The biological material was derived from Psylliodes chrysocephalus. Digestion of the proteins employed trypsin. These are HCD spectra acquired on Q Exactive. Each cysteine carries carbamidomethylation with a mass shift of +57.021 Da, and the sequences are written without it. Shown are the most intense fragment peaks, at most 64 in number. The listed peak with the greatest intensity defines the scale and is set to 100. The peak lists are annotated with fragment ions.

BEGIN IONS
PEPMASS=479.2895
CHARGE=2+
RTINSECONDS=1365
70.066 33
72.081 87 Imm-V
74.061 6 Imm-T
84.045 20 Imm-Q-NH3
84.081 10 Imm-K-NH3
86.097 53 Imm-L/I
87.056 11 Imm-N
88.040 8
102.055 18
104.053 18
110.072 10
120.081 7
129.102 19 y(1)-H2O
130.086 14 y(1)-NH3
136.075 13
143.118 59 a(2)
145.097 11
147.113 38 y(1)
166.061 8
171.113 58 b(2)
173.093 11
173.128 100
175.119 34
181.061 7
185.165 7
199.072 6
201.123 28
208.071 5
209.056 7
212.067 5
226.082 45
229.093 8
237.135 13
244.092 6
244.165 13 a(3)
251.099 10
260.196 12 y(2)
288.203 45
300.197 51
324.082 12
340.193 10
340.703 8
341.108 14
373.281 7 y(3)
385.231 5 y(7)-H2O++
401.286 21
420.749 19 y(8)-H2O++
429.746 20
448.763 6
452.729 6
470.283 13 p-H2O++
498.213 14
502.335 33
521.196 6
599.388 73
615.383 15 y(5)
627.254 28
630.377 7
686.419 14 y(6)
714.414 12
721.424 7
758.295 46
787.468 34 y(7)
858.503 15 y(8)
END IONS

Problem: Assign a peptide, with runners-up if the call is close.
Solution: VATANQLLK
Estimated confidence: very strong, 99%
Likely interfering peptide: ENDPTILR, 2+, precursor 479.25. Ions: y(1) at 175.119; b(2) at 244.092; y(2) at 288.203; y(3) at 401.286; y(4) at 502.335; y(5) at 599.388; y(6) at 714.414